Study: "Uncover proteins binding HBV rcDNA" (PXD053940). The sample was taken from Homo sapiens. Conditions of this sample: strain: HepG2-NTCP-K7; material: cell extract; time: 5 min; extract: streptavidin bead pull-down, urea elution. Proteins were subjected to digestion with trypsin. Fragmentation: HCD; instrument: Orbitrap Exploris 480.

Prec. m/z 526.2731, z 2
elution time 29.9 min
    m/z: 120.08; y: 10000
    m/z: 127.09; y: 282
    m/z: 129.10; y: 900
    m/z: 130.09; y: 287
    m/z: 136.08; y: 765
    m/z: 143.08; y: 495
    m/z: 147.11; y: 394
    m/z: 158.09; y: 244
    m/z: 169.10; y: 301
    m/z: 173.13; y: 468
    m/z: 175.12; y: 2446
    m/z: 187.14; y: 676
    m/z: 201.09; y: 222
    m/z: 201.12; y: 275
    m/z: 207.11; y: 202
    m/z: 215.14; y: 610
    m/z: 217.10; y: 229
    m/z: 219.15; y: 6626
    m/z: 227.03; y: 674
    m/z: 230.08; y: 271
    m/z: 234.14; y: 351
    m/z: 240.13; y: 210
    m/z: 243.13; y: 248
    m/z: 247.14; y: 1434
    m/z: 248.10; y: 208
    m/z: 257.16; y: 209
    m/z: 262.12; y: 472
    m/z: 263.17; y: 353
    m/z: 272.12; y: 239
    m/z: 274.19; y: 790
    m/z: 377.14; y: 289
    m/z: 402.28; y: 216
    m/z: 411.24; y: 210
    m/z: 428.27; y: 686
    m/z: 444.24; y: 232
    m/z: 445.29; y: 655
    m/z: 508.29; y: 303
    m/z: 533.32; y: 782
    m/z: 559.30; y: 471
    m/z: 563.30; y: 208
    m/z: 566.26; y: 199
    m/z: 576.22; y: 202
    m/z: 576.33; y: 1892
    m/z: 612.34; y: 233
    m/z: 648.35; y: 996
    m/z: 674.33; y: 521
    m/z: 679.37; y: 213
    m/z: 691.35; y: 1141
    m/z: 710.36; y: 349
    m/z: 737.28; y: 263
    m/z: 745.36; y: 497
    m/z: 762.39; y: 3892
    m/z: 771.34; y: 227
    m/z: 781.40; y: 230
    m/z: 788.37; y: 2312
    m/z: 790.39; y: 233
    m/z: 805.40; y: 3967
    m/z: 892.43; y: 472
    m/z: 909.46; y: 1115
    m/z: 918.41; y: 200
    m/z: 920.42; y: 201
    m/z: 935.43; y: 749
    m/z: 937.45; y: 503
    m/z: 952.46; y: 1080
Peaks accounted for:
Imm-F 120.08
y1-17 158.09
y1 175.12
a2 219.15
int(ND) 230.08
b2 247.14
y2-17 257.16
int(FN) 262.12
y2 274.19
int(FND) 377.14
y3 445.29
y4-17 559.30
y4 576.33
y5-17 674.33
y5 691.35
y6-17 788.37
y6 805.40
y7-17 935.43
y7 952.46
Best match: VFNDMK[Carbamyl]VR [probable]
Mods: carbamylation on K6
Formula: C45H74N14O13S
Monoisotopic mass: 1050.5280 Da
Error: +3.4 ppm
Matched intensity: 63%
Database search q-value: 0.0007
Neutral mass: 1050.532 Da
Residues the ladder does not order: none